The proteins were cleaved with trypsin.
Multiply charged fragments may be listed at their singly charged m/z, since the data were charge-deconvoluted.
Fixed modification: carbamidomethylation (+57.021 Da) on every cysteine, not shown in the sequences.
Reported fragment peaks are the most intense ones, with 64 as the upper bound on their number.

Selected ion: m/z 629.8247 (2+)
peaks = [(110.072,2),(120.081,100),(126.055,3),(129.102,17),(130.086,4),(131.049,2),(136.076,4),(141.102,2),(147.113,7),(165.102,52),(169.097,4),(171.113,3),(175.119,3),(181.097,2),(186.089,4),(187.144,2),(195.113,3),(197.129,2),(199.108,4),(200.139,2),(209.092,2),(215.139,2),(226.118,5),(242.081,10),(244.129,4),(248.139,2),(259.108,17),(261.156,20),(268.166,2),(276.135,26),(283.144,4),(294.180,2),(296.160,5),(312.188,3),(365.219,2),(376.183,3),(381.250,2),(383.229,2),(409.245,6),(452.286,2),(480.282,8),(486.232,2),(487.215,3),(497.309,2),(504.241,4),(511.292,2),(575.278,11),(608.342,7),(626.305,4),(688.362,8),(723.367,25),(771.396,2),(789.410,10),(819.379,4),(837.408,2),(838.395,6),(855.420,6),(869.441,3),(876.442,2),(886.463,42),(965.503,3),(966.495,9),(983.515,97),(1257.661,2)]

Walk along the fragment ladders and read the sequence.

With a charge of 2+, the precursor at m/z 629.8247 amounts to 1257.635 Da as a neutral molecule.

y-ion series, C-terminus onward, starting at 19.018 (water plus a proton):
y1 147.113: +128.095 = K
y2 261.156: +114.043 = N
y3 376.183: +115.027 = D
y4 504.241: +128.058 = Q
y5 575.278: +71.037 = A
y6 688.362: +113.084 = L/I
y7 789.410: +101.048 = T
y8 886.463: +97.053 = P
y9 983.515: +97.052 = P
Step from the last y ion to MH+: 275.13 = maybe F + Q, or K + M(+15.99); order not shown

Partial sequence: [gap 275.13]PPTLAQDNK. Any L could be I.

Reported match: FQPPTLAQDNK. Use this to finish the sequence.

275.13: FQ, 275.127 by calculation
The peptide's calculated mass is 1257.635 Da.

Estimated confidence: almost certain, 99%
Ions assigned: imm. F = 120.081, y9 = 983.515, y8 = 886.463, b2 = 276.135, y2 = 261.156, b2-NH3 = 259.108, y1-H2O = 129.102, y5 = 575.278, y7 = 789.410, y9-NH3 = 966.495, int PPTLA = 480.282, y6 = 688.362, y1 = 147.113, int PPTLAQ = 608.342, int PPTL = 409.245, int PPT = 296.160, int QP = 226.118, int PT = 199.108, y1-NH3 = 130.086, y4 = 504.241, y2-NH3 = 244.129, y3 = 376.183, y4-NH3 = 487.215, int PT-CO = 171.113, y8-NH3 = 869.441, y9-H2O = 965.503, int PP = 195.113, int PTLA = 383.229, int PT-H2O = 181.097, a2 = 248.139, y7-H2O = 771.396, int TL = 215.139, int TL-CO = 187.144, int TL-H2O = 197.129, y4-H2O = 486.232